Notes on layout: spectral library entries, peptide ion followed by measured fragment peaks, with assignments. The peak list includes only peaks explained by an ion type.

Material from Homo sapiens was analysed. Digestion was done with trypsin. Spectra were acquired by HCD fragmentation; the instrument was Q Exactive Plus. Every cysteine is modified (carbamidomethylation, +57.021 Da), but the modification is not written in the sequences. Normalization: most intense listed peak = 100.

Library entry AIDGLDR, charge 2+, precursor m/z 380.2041
1) 157.133 | 100 = a2
2) 575.278 | 87 = y5
3) 460.251 | 60 = y4
4) 175.119 | 36 = y1
5) 185.128 | 14 = b2
6) 273.119 | 10 = y2-17
7) 558.251 | 7 = y5-17
8) 158.092 | 7 = y1-17
9) 112.087 | 4 = Imm-R-17
10) 557.267 | 4 = y5-18
11) 286.139 | 4 = IDG internal
12) 229.118 | 3 = ID internal
13) 290.146 | 3 = y2
14) 688.360 | 3 = y6
15) 173.056 | 2 = DG internal
16) 443.226 | 2 = y4-17
17) 403.231 | 2 = y3
18) 201.123 | 2 = ID-28 internal
19) 401.166 | 2 = DGLD internal
ID confidence: firm, 99%

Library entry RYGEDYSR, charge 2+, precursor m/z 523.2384
1) 621.262 | 100 = b5
2) 425.214 | 91 = y3
3) 514.726 | 81 = parent-17^2+
4) 175.119 | 65 = y1
5) 889.367 | 45 = y7
6) 136.076 | 40 = Imm-Y
7) 604.235 | 36 = b5-17
8) 112.087 | 24 = Imm-R-17
9) 726.304 | 23 = y6
10) 158.092 | 23 = y1-17
11) 245.124 | 19 = y2-17
12) 784.326 | 18 = b6
13) 506.233 | 17 = b4
14) 514.232 | 17 = parent-18^2+
15) 157.108 | 17 = y1-18
16) 102.055 | 16 = Imm-E
17) 871.358 | 15 = b7
18) 843.358 | 11 = a7
19) 540.240 | 9 = y4
20) 407.204 | 7 = y3-18
21) 489.208 | 7 = b4-17
22) 767.298 | 6 = b6-17
23) 853.342 | 5 = b7-18
24) 408.186 | 5 = y3-17
25) 303.144 | 5 = b2-17
26) 262.151 | 5 = y2
ID confidence: firm, 99%

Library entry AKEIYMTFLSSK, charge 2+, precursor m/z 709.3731
1) 129.102 | 100 = y1-18
2) 200.139 | 26 = b2
3) 147.113 | 24 = y1
4) 976.480 | 24 = y8
5) 120.081 | 20 = Imm-F
6) 329.181 | 19 = b3
7) 130.086 | 15 = y1-17
8) 1218.603 | 15 = y10
9) 321.177 | 14 = y3
10) 136.075 | 14 = Imm-Y
11) 813.415 | 13 = y7
12) 682.375 | 11 = y6
13) 1089.568 | 10 = y9
14) 434.260 | 8 = y4
15) 581.329 | 8 = y5
16) 234.145 | 8 = y2
17) 311.171 | 8 = b3-18
18) 442.268 | 5 = b4
19) 240.133 | 5 = KE-18 internal
20) 183.112 | 5 = b2-17
21) 406.196 | 4 = EIY internal
22) 173.128 | 4 = LS-28 internal
23) 201.123 | 3 = LS internal
24) 673.851 | 3 = y11^2+
25) 102.055 | 3 = Imm-E
26) 414.271 | 3 = a4
27) 261.158 | 3 = FL internal
28) 396.159 | 3 = YMT internal
29) 371.227 | 3 = KEI internal
30) 258.144 | 3 = KE internal
ID confidence: firm, 99%